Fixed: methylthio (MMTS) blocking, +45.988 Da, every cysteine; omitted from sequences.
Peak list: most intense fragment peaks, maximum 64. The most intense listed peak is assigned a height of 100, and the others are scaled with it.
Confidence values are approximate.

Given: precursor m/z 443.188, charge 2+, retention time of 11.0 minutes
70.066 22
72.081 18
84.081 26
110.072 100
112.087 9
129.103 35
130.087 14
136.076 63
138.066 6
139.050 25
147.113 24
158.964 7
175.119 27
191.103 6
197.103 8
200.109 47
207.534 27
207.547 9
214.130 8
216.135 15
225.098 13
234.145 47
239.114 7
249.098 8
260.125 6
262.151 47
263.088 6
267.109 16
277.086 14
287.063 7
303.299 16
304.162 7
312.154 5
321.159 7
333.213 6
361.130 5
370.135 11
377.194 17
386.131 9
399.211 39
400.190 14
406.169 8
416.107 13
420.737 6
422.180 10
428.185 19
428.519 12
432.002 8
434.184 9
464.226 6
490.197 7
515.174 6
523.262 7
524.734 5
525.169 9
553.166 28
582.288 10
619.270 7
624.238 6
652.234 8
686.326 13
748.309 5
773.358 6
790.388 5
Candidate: HECHVSK
Posterior probability: 0.99
PTMs: only the fixed ones
Formula: C35H56N12O11S2
Calculated monoisotopic mass: 884.3633 Da
Explained intensity: 44%
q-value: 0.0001
Species: Mus musculus
Precursor neutral mass: 884.361 Da
Matched peaks: 147.113 [y1+] | 234.145 [y2+] | 333.213 [y3+] | 619.270 [y5+] | 748.309 [y6+] | 267.109 [b2+] | 416.107 [b3+] | 553.166 [b4+] | 277.086 [b4++] | 652.234 [b5+] | 370.135 [b6++] | 129.103 [y1-H2O+] | 130.087 [y1-NH3+] | 216.135 [y2-H2O+] | 249.098 [b2-H2O+] | 361.130 [b6-H2O++] | 239.114 [a2+] | 525.169 [a4+] | 624.238 [a5+] | 434.184 [precursor-H2O++] | 386.131 [int CHV] | 515.174 [int ECHV] | 72.081 [imm V] | 84.081 [imm K-NH3] | 110.072 [imm H]

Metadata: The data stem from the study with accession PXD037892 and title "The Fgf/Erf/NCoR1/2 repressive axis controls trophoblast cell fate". The sample comes from Mus musculus. Anti-FLAG M2 co-immunoprecipitation from nuclear extracts of Tbl1x-3xFlag trophoblast stem cells; on-bead trypsin/LysC digestion; nano RSLC coupled to Orbitrap Fusion Lumos or Q Exactive HF. The sample: strain: TSGFP trophoblast stem cell line; material: trophoblast stem cells; genotype: Tbl1x-3xFlag overexpression; treatment: PD0325901; dose: 3 µM; extract: anti-FLAG co-immunoprecipitation of nuclear extract, on-bead digest; method: Q Exactive HF. Digest: trypsin. Fragmentation | HCD.